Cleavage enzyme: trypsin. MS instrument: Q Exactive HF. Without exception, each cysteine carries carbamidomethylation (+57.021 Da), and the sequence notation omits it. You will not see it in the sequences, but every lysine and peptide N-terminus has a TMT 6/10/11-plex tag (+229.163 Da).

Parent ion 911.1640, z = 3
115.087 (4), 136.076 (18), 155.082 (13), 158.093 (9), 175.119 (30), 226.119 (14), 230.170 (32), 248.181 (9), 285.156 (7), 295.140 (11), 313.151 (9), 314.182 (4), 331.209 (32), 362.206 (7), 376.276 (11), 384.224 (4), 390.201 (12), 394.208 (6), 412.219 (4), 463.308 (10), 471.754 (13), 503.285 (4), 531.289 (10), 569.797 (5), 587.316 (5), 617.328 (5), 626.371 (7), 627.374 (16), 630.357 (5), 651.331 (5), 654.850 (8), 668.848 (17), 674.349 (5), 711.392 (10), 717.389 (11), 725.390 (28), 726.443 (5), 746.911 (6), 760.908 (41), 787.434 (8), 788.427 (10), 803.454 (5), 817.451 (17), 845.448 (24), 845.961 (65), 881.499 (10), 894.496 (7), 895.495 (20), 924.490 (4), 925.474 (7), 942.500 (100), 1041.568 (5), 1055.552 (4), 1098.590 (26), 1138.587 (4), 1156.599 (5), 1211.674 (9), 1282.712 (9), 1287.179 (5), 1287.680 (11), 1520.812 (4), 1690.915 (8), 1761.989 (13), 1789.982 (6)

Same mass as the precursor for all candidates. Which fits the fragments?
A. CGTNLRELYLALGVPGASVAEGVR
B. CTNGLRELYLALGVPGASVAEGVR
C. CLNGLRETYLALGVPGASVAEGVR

The answer is C.

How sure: 99%
Fragment matches: 942.500 = y10, 845.961 = b13^2, 760.908 = b11^2, 230.170 = intact tag, 331.209 = y3, 175.119 = y1, 725.390 = b10^2, 1098.590 = y12, 845.448 = y9, 895.495 = b14^2, 136.076 = Y immonium, 817.451 = b12^2, 668.848 = b9^2, 226.119 = internal PGA, 471.754 = y10^2, 155.082 = internal PG, 1761.989 = a14, 390.201 = b1, 717.389 = y7, 788.427 = y8, 531.289 = y5, 1211.674 = y13, 1282.712 = y14, 313.151 = internal PGAS, 158.093 = y1-17, 1690.915 = b13, 787.434 = b5, 285.156 = internal LNG, 925.474 = y10-17, 362.206 = a1, 1789.982 = b14, 674.349 = b4, 587.316 = b8^2, 617.328 = b3, 1041.568 = y11, 1156.599 = b8-17, 630.357 = y6, 503.285 = b2, 1520.812 = b11, 1055.552 = b7-17, 314.182 = y3-17, 412.219 = internal PGASV, 924.490 = y10-18